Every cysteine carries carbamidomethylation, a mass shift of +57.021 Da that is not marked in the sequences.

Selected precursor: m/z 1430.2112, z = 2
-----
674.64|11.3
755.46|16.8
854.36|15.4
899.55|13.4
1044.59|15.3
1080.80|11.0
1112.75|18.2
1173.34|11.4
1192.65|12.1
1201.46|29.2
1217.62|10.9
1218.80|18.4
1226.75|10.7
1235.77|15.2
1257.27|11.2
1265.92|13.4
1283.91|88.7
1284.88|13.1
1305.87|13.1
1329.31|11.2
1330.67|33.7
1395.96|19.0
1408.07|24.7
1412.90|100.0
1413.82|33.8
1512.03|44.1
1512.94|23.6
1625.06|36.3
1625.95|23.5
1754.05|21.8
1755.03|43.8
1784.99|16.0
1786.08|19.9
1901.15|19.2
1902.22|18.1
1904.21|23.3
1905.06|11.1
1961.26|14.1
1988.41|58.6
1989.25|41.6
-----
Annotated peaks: -
Candidates, best first: no peptide assigned
Observed mass: 2858.408 Da

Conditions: Organism(s): Bacillus subtilis subsp. subtilis str. 168. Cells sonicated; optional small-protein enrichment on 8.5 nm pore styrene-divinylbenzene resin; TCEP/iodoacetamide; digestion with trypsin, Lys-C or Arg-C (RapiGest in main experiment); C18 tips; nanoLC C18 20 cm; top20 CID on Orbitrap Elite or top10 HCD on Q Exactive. The sample: strain: 168 trp+; material: cells (intracellular proteins); extract: Lys-C digest; method: LTQ Orbitrap Elite, CID. Digestion of the proteins employed trypsin. Precursor fragmentation: CID. The fragment scans are low resolution (about ±0.5 m/z).